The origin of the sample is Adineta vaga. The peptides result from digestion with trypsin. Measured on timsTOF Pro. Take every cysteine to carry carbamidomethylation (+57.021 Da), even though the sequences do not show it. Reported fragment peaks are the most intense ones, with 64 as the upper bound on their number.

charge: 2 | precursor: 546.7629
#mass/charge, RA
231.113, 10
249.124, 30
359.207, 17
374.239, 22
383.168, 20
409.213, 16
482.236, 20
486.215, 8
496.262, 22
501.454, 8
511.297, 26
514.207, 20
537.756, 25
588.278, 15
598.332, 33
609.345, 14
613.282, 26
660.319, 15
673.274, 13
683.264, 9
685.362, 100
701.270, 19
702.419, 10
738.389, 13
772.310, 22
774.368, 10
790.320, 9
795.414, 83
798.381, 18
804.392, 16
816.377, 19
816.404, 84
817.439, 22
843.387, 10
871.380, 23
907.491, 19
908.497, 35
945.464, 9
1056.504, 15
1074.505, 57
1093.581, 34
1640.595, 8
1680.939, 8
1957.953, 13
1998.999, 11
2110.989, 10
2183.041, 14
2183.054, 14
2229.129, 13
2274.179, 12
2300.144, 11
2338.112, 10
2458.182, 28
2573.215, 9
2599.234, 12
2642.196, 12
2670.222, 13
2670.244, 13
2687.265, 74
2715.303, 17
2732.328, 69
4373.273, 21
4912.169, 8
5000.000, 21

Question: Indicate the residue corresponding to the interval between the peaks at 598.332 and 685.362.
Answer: The spacing comes out at 87.030. That corresponds to serine (S), residue mass 87.032.

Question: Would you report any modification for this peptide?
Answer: No, nothing to report.

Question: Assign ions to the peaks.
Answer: 685.36 -> y7, 816.40 -> y8, 598.33 -> y6, 249.12 -> a2, 511.30 -> y5, 537.76 -> p-H2O++, 871.38 -> b8-H2O, 772.31 -> b7-H2O, 374.24 -> y4, 482.24 -> y9++, 383.17 -> internal SSHA, 701.27 -> b6-H2O, 798.38 -> y8-H2O, 945.46 -> y9-H2O, 790.32 -> b7

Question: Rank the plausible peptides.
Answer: EFMSSHAVGK
Estimated probability: 99%

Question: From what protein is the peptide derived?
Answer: LolA-like domain-containing protein (EDS130_LOCUS18268, A0A814LM74, Adineta ricciae), residues 649 to 658; it is shared, with other genes numbering 1.

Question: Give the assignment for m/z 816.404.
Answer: Peak m/z 816.404 -> y8: the last 8 residues (MSSHAVGK), charge 1+.